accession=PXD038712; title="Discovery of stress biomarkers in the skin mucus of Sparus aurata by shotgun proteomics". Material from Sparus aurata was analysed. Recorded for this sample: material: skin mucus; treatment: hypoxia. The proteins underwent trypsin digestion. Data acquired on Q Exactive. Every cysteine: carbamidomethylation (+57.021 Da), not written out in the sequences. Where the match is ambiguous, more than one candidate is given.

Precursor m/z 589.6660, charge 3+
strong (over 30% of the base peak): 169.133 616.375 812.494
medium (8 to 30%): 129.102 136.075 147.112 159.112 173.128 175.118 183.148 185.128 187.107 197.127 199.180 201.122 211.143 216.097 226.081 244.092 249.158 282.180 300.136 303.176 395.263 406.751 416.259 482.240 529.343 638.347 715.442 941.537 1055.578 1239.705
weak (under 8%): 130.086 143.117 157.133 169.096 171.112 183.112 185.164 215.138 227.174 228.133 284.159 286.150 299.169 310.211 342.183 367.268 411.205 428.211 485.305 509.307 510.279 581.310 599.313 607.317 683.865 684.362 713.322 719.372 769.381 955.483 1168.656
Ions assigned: 175.118 (y1 +R), 303.176 (y2 +Q), 416.259 (y3 +L), 529.343 (y4 +L), 616.375 (y5 +S), 715.442 (y6 +V), 812.494 (y7 +P), 406.751 (y7++), 941.537 (y8 +E), 1055.578 (y9 +N), 1168.656 (y10 +L), 1239.705 (y11 +A), 187.107 (b2 +VS), 599.313 (b6), 955.483 (b9 +LNE), 286.150 (y2-NH3), 169.096 (b2-H2O), 300.136 (b3-H2O), 581.310 (b6-H2O), 159.112 (a2), 157.133 (int. IA-CO), 169.133 (int. PV-CO), 173.128 (int. SL-CO), 183.112 (int. SL-H2O), 183.148 (int. PI-CO), 185.128 (int. IA), 197.127 (int. PV), 199.180 (int. LL-CO), 201.122 (int. SL), 211.143 (int. PI), 216.097 (int. NE-CO), 226.081 (int. NE-H2O), 227.174 (int. LL), 228.133 (int. LN), 244.092 (int. NE), 282.180 (int. PIA), 284.159 (int. PVS), 299.169 (int. ALN), 342.183 (int. MPI), 395.263 (int. PIAL), 428.211 (int. ALNE), 509.307 (int. PIALN), 638.347 (int. PIALNE)
Assignment: VSMPIALNEPVSLLQR, probability 99%
Mods: none
Monoisotopic mass: 1765.9760 Da
Precursor error: +0.1 ppm
Share of listed intensity explained: 80%
Bond coverage: 12 of 15
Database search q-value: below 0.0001
Protein: Oxysterol-binding protein (LOC115575913, A0A671TXE6)
Organism: Sparus aurata